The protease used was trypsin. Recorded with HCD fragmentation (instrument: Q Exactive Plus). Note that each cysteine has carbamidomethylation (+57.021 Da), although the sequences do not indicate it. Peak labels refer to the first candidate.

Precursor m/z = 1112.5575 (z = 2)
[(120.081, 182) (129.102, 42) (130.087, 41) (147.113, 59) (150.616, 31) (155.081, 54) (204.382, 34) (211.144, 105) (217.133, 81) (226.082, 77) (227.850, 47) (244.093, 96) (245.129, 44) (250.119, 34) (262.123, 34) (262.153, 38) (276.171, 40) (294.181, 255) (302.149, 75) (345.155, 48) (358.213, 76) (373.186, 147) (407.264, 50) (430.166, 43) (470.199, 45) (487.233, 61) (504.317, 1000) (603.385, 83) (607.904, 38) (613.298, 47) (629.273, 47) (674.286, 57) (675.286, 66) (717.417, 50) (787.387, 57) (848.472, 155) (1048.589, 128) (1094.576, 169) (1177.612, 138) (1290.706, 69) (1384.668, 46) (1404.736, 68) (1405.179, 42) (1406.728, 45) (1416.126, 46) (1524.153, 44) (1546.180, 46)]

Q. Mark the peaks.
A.
147.113,y1+ +K
294.181,y2+ +F
407.264,y3+ +L
504.317,y4+ +P
603.385,y5+ +V
717.417,y6+ +N
848.472,y7+ +M
1048.589,y9+ +SL
1177.612,y10+ +E
1290.706,y11+ +L
1404.736,y12+ +N
244.093,b2+ +EN
129.102,y1-H2O+
130.087,y1-NH3+
276.171,y2-H2O+
226.082,b2-H2O+
430.166,b4-H2O+
674.286,b6-H2O+
675.286,b6-NH3+
155.081,int. GP
211.144,int. PL
217.133,int. PF-CO
245.129,int. PF
302.149,int. FGP
358.213,int. PLF
373.186,int. PFQ
487.233,int. PFQN
120.081,immonium F

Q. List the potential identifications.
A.
  ENFGPFQNLESLMNVPLFK (99%)

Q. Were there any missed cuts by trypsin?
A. Count: 0.

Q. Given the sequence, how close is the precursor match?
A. Calculated m/z: 1112.5590; error: -1.3 ppm.